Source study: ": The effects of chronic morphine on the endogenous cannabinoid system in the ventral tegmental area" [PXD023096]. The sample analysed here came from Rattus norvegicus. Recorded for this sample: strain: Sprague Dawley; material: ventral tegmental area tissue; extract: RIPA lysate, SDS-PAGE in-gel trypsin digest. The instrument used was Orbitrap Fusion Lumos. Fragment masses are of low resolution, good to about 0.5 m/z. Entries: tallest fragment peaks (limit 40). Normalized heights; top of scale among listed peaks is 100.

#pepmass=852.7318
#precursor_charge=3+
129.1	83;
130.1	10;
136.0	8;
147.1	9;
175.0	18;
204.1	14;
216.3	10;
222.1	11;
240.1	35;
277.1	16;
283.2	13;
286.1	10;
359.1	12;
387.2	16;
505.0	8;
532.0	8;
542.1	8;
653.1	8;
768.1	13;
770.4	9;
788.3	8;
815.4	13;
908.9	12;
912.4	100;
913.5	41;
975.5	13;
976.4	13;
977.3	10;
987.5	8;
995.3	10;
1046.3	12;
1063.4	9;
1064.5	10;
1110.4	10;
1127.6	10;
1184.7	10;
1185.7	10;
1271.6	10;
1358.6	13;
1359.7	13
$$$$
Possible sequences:
#1 EKET[Phospho]ATLNCQSSGSKPAAQLAWR (weak)
#2 EKETAT[Phospho]LNCQSSGSKPAAQLAWR (very weak)
The site of the modification is ambiguous.
From protein: Cell adhesion molecule 3 (Cadm3, Q1WIM3) | Residues: 142-164 | Neutral mass: 2555.174 Da
Annotation, assuming the first: 175.0 (y1) | 240.1 (b2-H2O) | 359.1 (a3) | 387.2 (b3) | 815.4 (y7) | 908.9 (y17(2+)) | 912.4 (y8) | 913.5 (y8+i) | 995.3 (y19(2+)) | 1063.4 (b20(2+)) | 1127.6 (y10) | 1184.7 (y11) | 1271.6 (y12) | 1358.6 (y13) | 1359.7 (y13+i)